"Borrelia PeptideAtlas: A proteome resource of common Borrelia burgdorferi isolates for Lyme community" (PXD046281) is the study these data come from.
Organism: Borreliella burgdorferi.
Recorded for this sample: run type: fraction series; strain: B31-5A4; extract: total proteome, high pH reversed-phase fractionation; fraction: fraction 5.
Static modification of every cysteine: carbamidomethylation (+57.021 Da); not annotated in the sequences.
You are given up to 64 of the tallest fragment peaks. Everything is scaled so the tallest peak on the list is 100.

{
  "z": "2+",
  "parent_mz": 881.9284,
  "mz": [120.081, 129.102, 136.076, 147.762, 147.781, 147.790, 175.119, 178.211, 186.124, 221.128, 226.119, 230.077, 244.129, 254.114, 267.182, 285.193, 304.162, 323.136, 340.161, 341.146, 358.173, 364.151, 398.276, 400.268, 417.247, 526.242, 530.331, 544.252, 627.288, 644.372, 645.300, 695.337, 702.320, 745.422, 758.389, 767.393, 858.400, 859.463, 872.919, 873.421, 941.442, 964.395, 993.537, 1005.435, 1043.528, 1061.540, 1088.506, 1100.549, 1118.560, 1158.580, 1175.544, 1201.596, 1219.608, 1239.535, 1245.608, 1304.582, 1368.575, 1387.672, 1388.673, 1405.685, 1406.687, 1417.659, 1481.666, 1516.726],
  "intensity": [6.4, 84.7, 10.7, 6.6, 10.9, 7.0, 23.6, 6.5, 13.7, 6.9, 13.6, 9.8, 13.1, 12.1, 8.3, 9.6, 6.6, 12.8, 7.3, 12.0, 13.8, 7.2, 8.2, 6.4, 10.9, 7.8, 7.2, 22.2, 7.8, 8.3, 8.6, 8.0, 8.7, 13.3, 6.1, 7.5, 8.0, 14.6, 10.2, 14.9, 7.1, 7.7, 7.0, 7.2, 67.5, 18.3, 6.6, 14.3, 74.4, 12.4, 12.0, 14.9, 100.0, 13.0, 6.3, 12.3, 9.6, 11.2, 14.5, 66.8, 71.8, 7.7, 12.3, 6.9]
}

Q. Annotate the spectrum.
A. 175.119: y1 +R | 304.162: y2 +E | 417.247: y3 +L | 530.331: y4 +I | 644.372: y5 +N | 745.422: y6 +T | 859.463: y7 +N | 1061.540: y8 +W(ox) | 1118.560: y9 +G | 1219.608: y10 +T | 1405.685: y11 +W | 767.393: y12^2 +K | 230.077: b2 +ND | 358.173: b3 +K | 544.252: b4 +W | 645.300: b5 +T | 702.320: b6 +G | 1043.528: y8-18 | 1100.549: y9-18 | 1201.596: y10-18 | 1387.672: y11-18 | 1388.673: y11-17 | 758.389: y12-18^2 | 340.161: b3-18 | 341.146: b3-17 | 526.242: b4-18 | 627.288: b5-18 | 872.919: p-18^2 | 873.421: p-17^2 | 244.129: internal-DK | 1406.687: y11 13C

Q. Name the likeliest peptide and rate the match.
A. NDKWTGW(ox)NTNILER
Assignment confidence: secure

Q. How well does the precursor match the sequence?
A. Referenced to the computed m/z of 881.9290, the error is -0.7 ppm.

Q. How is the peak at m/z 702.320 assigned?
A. mz=702.320; ion=b6; description=the first 6 residues (NDKWTG), charge 1+